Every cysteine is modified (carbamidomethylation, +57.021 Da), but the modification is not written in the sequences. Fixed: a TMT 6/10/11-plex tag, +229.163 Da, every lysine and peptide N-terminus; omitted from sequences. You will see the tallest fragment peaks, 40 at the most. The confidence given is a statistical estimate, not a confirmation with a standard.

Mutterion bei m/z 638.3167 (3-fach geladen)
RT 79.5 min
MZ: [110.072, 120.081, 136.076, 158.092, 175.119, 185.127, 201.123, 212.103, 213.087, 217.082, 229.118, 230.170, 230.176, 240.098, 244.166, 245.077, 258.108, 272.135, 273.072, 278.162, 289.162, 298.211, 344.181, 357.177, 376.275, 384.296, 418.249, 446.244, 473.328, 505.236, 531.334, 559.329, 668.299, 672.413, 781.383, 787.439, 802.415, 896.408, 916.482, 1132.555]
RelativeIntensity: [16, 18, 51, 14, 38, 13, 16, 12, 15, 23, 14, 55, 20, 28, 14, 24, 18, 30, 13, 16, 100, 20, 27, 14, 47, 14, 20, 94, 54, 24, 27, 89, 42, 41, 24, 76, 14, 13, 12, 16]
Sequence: SEILDETDLYTDNR
Assignment confidence: 0.99
Mods: only the fixed ones
Elemental formula: C78[13C]4H130N19[15N]O32
Theoretical neutral mass: 1911.9265 Da
Mass error: +0.9 ppm
Intensity explained: 69%
Bond coverage: 11 of 13
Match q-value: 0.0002
Measured neutral mass: 1911.928 Da
Fragment annotation:
m/z 136.076: Y immonium
m/z 158.092: y(1)-NH3
m/z 175.119: y(1)
m/z 201.123: internal LD-CO
m/z 217.082: internal TD
m/z 229.118: internal LD
m/z 230.170: whole tag
m/z 245.077: internal DE
m/z 272.135: y(2)-NH3
m/z 289.162: y(2)
m/z 418.249: a(2)
m/z 446.244: b(2)
m/z 505.236: y(4)
m/z 531.334: a(3)
m/z 559.329: b(3)
m/z 668.299: y(5)
m/z 672.413: b(4)
m/z 781.383: y(6)
m/z 787.439: b(5)
m/z 896.408: y(7)
m/z 916.482: b(6)
m/z 1132.555: b(8)

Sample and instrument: Organism: Homo sapiens. The proteins had been digested by trypsin. The instrument in this experiment was Q Exactive HF; ions were fragmented by HCD.